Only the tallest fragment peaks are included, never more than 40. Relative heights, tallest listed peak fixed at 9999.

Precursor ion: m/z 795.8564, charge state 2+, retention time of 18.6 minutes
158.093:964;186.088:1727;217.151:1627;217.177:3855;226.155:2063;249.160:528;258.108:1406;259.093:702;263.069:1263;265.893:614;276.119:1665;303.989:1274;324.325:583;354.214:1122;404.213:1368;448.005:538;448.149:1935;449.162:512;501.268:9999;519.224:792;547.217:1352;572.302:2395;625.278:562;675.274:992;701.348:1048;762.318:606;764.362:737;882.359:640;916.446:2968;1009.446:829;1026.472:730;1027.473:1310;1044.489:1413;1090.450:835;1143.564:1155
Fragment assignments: {"276.119": "y(2)", "404.213": "y(3)", "501.268": "y(4)", "572.302": "y(5)", "701.348": "y(6)", "916.446": "y(8)", "1044.489": "y(9)", "1143.564": "y(10)", "186.088": "b(2)", "448.149": "b(4)", "547.217": "b(5)", "675.274": "b(6)", "762.318": "b(7)", "1090.450": "b(10)", "258.108": "y(2)-H2O", "259.093": "y(2)-NH3", "1026.472": "y(9)-H2O", "1027.473": "y(9)-NH3", "158.093": "a(2)", "519.224": "a(5)", "226.155": "int. PK", "263.069": "int. DM(ox)", "354.214": "int. PKQ"}
Peptide call: NADM(ox)VQSQEAPKQE 99%
Formula: C63H103N19O27S; Explained intensity: 76%; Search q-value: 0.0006; Organism: Bos taurus; Precursor neutral mass: 1589.698 Da; Stretches of unproven order: N1-A2, D3-M4, Q13-E14

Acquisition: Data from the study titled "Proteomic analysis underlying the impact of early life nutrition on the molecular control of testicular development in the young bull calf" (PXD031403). Species of origin: Bos taurus. Conditions of this sample: material: testes parenchyma. Protease used: trypsin. The measurements used Q Exactive as the mass spectrometer and HCD for fragmentation.